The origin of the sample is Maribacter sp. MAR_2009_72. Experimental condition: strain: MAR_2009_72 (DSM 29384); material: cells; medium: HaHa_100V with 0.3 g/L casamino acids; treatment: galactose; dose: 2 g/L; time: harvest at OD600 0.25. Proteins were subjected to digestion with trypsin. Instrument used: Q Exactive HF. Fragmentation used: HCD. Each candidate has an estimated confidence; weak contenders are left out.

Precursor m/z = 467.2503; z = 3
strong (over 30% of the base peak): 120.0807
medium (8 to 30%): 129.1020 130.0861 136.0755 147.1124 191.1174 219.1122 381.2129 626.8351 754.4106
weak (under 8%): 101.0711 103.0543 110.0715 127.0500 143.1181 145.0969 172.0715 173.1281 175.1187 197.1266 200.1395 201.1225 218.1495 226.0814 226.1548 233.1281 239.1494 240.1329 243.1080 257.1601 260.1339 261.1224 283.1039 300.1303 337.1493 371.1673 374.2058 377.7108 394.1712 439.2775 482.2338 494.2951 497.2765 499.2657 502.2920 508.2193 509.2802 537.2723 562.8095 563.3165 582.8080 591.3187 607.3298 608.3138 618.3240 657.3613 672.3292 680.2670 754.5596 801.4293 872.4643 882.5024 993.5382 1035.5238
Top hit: FAGNQKPYIYAK (prob. 99%)
Modified residues: none | Calculated monoisotopic mass: 1398.7296 Da | Backbone bonds with an ion: 10 of 11 | Measured neutral mass: 1398.729 Da | Order not shown by the fragments: N4-Q5
Ions assigned: 120.0807 is Imm-F, 191.1174 is a2, 129.1020 is y1-H2O, 754.4106 is y6, 147.1124 is y1, 136.0755 is Imm-Y, 626.8351 is y11²⁺, 381.2129 is y3, 219.1122 is b2, 130.0861 is y1-NH3, 218.1495 is y2, 591.3187 is y10²⁺, 101.0711 is Imm-Q, 374.2058 is int PYI, 261.1224 is int PY, 882.5024 is y7, 494.2951 is y4, 243.1080 is int NQ, 657.3613 is y5, 172.0715 is int GN, 537.2723 is int PYIY, 226.1548 is int KP, 300.1303 is int GNQ, 200.1395 is y2-H2O, 233.1281 is int PY-CO, 993.5382 is y8-NH3, 582.8080 is y10-NH3²⁺, 257.1601 is int QK, 371.1673 is int AGNQ, 201.1225 is y2-NH3, 377.7108 is y6²⁺, 497.2765 is y8-NH3²⁺, 563.3165 is y9²⁺ isotope, 562.8095 is y9²⁺